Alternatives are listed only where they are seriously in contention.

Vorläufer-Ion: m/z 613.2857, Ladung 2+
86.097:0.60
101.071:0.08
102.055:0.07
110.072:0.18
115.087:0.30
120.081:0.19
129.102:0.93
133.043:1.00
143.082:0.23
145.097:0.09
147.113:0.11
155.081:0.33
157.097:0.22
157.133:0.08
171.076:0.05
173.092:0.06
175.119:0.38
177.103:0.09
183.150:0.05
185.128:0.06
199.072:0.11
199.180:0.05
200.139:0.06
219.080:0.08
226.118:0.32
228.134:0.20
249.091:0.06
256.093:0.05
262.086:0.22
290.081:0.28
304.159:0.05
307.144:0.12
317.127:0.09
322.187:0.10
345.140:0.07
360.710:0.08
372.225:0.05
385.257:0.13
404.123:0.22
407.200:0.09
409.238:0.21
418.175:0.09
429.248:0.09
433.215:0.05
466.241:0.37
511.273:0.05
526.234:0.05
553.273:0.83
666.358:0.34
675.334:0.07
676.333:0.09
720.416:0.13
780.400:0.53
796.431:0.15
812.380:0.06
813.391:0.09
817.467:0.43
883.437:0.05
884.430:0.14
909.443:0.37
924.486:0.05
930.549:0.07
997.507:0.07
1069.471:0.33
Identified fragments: 175.119 [y1]; 322.187 [y2]; 466.241 [y4]; 553.273 [y5]; 666.358 [y6]; 780.400 [y7]; 909.443 [y8]; 1069.471 [y9]; 157.097 [b2]; 317.127 [b3]; 526.234 [y9-H2O++]; 129.102 [a2]; 200.139 [internal NL-CO]; 228.134 [internal NL]; 262.086 [internal C(cam)E-CO]; 290.081 [internal C(cam)E]; 404.123 [internal C(cam)EN]; 86.097 [imm. L/I]; 102.055 [imm. E]; 120.081 [imm. F]; 133.043 [imm. C(cam)]
Suggested sequence: GVC(cam)ENLSGSFR
Probability: 0.99
Modifications: carbamidomethylation on C3
Formula: C50H80N16O18S
Calculated monoisotopic mass: 1224.5557 Da
Explained intensity: 60%
Cleavages seen: 8 of 10
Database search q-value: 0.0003
Protein match: Latent transforming growth factor beta binding protein 4 (LTBP4, A0A8C0S9E3)
Observed mass: 1224.557 Da
Stretches of unproven order: G1-V2, G8-S9
Probably mixed in: AASDIAM(ox)TELPPTHPIR/3 at m/z 612.65, with 143.082 [b2]; 345.140 [b4]; 385.257 [y3]; 720.416 [y6]; 817.467 [y7]; 930.549 [y8]

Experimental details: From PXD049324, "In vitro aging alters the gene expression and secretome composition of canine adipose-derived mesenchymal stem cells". The sample was obtained from Canis lupus familiaris. Sample details: strain: adipose-derived mesenchymal stem cells; material: secretome (conditioned culture medium); health: healthy donor; medium: serum-free DMEM low glucose, 48 h; extract: TCA/deoxycholate protein precipitation, trypsin digest. The digesting enzyme was trypsin. The measurements were made on Q Exactive Plus.